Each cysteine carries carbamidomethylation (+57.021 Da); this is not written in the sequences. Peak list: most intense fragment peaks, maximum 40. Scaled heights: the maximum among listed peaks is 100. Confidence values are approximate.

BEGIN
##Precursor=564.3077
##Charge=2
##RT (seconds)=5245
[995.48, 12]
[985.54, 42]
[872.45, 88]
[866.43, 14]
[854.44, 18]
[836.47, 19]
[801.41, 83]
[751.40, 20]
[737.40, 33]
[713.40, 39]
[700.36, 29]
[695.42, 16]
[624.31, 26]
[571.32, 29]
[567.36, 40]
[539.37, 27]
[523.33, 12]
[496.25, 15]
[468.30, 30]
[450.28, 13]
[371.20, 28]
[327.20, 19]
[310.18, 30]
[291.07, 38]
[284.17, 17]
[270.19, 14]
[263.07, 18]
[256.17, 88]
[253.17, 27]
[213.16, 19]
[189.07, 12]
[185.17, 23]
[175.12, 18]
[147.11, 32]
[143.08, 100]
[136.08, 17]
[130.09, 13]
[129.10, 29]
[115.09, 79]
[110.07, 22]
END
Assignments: 147.11 y(1) +K; 284.17 y(2) +H; 371.20 y(3) +S; 571.32 y(5) +TV; 700.36 y(6) +E; 801.41 y(7) +T; 872.45 y(8) +A; 985.54 y(9) +L; 143.08 b(1) +[Carbamyl]-V; 256.17 b(2) +L; 327.20 b(3) +A; 129.10 y(1)-H2O; 130.09 y(1)-NH3; 854.44 y(8)-H2O; 115.09 a(1); 110.07 imm H
Leading candidate: [Carbamyl]-VLATETVSHK (high, 99%)
Modified residues: carbamylation on the N-terminus | Molecular formula: C48H82N14O17 | Precursor mass error: +2.3 ppm | Share of listed intensity explained: 57% | Bond coverage: 8 of 9 | Protein match: RNA ligase 1 (RLIG1, Q8N999) | Residues: 34-43 | Residues the ladder does not order: T6-V7

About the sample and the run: This one is from Homo sapiens. The sample: strain: HEK293T; material: cells; method: Q Exactive, data-dependent MS/MS. Proteins were proteolysed with trypsin. The technique used to fragment the peptides was HCD.